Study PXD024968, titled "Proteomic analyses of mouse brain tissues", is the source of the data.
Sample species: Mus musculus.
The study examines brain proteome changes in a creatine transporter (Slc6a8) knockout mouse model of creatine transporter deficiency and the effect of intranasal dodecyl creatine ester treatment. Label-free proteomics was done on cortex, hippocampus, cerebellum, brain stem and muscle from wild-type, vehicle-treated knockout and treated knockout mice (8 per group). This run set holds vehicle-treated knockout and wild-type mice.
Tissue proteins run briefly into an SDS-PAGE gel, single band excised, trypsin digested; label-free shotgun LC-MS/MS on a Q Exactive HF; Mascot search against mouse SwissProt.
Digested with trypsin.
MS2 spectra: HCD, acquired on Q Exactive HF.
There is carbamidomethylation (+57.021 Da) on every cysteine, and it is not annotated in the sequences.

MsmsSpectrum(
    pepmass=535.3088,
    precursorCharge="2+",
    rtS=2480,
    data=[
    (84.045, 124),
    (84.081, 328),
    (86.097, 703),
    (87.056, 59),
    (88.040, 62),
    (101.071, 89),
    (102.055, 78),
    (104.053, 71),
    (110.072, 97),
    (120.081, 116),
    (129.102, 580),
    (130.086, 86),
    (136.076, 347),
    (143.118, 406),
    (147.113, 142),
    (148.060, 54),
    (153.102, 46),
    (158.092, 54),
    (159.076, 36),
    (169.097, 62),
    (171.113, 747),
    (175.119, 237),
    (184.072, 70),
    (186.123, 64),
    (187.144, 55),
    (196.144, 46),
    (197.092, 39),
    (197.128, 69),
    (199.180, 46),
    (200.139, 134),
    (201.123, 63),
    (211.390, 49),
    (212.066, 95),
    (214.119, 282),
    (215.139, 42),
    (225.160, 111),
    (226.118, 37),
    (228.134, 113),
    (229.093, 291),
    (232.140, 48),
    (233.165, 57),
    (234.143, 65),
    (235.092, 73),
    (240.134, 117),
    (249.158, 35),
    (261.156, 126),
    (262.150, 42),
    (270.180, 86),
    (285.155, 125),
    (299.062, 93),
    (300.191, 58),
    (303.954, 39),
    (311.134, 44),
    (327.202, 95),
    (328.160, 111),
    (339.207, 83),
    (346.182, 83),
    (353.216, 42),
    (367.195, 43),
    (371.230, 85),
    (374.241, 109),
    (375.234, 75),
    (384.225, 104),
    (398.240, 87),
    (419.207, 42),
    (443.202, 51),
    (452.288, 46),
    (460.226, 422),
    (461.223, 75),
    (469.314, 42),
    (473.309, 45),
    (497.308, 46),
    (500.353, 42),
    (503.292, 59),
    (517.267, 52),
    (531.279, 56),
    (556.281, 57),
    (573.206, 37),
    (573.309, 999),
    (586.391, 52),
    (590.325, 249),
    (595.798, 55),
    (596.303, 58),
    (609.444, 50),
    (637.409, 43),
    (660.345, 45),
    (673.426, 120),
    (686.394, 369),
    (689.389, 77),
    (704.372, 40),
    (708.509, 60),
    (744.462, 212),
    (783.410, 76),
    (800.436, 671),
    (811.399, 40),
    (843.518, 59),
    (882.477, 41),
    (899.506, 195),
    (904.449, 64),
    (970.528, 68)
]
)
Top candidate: VAVNILNNGR 0.99
Modified residues: none; Mass error: -0.9 ppm; Matched intensity: 53%; Bond coverage: 8 of 9; Organism: Mus musculus; Observed mass: 1068.603 Da; Stretches of unproven order: V1-A2
Ion assignments: 86.10 [imm. L/I], 87.06 [imm. N], 143.12 [a2], 153.10 [b2-H2O], 158.09 [y1-NH3], 171.11 [b2], 175.12 [y1], 186.12 [int VN-CO], 200.14 [int NI-CO], 214.12 [int VN], 228.13 [int NI], 229.09 [int NN], 232.14 [y2], 270.18 [b3], 285.16 [int AVN], 327.20 [int VNI], 346.18 [y3], 367.20 [b4-NH3], 384.23 [b4], 398.24 [int AVNI], 443.20 [y4-NH3], 460.23 [y4], 469.31 [a5], 497.31 [b5], 556.28 [y5-NH3], 573.31 [y5], 686.39 [y6], 783.41 [y7-NH3], 800.44 [y7], 882.48 [y8-NH3], 899.51 [y8]